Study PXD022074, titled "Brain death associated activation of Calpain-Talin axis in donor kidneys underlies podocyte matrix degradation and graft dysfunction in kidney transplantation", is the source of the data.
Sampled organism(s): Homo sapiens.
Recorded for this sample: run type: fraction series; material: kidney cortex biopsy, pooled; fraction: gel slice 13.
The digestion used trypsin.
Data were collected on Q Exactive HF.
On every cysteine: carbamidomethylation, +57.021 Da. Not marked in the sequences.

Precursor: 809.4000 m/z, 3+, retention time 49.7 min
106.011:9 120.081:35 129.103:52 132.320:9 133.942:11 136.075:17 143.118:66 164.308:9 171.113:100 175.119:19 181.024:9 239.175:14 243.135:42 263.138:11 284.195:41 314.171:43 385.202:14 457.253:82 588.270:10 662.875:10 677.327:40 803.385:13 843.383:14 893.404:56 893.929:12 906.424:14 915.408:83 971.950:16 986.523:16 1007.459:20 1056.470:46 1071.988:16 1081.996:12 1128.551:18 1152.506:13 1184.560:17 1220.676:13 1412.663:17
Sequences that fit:
1. AVLEALGSCLNNKYSEGYPGQR (99%)
PTMs: only the fixed ones
Chemical formula: C104H164N30O35S
Matched intensity: 70%
Cleavages seen: 14 of 21
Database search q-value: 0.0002
Protein match: Serine hydroxymethyltransferase, cytosolic (SHMT1, P34896)
Location: 60-81
Protein's organism: Homo sapiens
Residues the ladder does not order: A1-V2, G7-S8, C9-L10, S15-E16, G17-Y18, P19-Q21
Labelled peaks:
immonium Y: 136.075
a2: 143.118
b2: 171.113
y1: 175.119
b3: 284.195
internal-LEA: 314.171
y4: 457.253
y6: 677.327
precursor-H2O^3+: 803.385
y14^2+: 843.383
y8: 893.404
y16^2+: 915.408
y17^2+: 971.950
y18^2+: 1007.459
y9: 1056.470
y19^2+: 1071.988
b11: 1128.551
y10: 1184.560
y12: 1412.663